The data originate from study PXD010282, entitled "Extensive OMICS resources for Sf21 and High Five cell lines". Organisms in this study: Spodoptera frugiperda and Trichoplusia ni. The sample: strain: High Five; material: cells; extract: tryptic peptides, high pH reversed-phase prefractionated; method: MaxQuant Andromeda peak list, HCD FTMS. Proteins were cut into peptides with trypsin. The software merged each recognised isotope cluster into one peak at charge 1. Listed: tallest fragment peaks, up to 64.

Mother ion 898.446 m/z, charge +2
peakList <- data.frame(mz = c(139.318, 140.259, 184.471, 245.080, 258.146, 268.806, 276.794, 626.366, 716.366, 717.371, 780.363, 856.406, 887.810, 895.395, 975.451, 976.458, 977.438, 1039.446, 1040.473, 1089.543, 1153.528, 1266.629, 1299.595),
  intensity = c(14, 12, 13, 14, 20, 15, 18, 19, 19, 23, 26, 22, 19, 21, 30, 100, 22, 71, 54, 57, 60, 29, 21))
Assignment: SGLATTLLGSDGTASAM(ox)AR
Probability correct: 60%
Alternatives: anything else (40%)
Ions assigned: 780.363 y8; 895.395 y9; 1039.446 y11; 258.146 b3; 716.366 y8-CH4SO; 975.451 y11-CH4SO